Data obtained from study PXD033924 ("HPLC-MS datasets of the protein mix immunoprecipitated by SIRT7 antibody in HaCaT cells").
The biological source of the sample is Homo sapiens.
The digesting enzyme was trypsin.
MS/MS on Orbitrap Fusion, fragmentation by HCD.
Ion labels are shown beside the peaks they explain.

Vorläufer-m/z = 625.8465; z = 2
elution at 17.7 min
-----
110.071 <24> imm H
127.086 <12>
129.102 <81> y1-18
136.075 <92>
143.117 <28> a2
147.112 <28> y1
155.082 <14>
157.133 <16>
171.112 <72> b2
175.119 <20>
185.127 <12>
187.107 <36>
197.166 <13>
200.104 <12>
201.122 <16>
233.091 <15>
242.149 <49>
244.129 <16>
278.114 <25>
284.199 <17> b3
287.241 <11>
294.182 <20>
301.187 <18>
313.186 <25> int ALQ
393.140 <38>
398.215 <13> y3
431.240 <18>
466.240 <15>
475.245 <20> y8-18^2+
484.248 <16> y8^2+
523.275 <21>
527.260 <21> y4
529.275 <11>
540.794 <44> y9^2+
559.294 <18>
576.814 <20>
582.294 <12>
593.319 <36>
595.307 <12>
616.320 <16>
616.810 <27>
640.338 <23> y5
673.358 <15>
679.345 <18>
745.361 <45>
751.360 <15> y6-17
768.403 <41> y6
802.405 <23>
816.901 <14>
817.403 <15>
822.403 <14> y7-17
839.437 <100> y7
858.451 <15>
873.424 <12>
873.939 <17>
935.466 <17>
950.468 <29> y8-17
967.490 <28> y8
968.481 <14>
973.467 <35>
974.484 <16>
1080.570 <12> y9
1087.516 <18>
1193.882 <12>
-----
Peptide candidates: {"VALQAQIENHK": "99%"}
Formula: C54H91N17O17
Monoisotopic mass: 1249.6779 Da
Precursor mass error: +0.4 ppm
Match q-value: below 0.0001
Protein: Nesprin-2 (SYNE2, Q8WXH0)
Position in protein: 4770-4780
Protein's organism: Homo sapiens
Order taken from the database: V1-A2, N9-H10